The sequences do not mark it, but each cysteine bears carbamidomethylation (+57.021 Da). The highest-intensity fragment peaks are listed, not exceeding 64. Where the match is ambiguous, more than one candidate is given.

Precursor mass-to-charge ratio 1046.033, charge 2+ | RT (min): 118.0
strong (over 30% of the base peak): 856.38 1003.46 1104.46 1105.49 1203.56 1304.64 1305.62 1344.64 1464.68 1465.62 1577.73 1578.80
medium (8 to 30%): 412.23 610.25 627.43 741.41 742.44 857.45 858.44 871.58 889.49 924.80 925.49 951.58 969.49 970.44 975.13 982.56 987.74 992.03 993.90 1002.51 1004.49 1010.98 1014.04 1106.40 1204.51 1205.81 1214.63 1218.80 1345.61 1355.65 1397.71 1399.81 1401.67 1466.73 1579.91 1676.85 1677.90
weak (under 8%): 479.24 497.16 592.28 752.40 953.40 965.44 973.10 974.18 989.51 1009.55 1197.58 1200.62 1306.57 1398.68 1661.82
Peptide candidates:
1) GQTQVLCTVTFDSLESGIK[Label:13C(6)15N(2)]: confident, 99%
Explained intensity: 59%
Bonds covered: 11 of 18
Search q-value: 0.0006
Protein match: Polyribonucleotide nucleotidyltransferase 1, mitochondrial (PNPT1, Q8TCS8)
Location: 389-407
Species: Homo sapiens
Fragment ions: y4 (412.23), b5-NH3 (497.16), b6-NH3 (610.25), b6 (627.43), y7 (741.41), y7 13C (742.44), y8 (856.38), y8 13C (857.45), y17++ (953.40), b9-H2O (969.49), y9 (1003.46), y9 13C (1004.49), y10 (1104.46), y10 13C (1105.49), y11 (1203.56), y11 13C (1204.51), y12 (1304.64), y12 13C (1305.62), y13 (1464.68), y13 13C (1465.62), y14 (1577.73), y14 13C (1578.80), b15-H2O (1661.82), y15 (1676.85)

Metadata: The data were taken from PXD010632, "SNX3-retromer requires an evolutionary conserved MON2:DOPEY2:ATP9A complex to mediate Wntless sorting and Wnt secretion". Sample source (organism): Homo sapiens. Sample details: strain: RPE-1; material: cell lysate; extract: GFP nanotrap immunoprecipitation; silac channels: GFP (light), GFP-SNX3 (medium), GFP-SNX12 (heavy). For digestion, trypsin was used. Mass spectrometer LTQ Orbitrap Velos, fragmentation CID. Fragment m/z values are accurate only to about 0.5.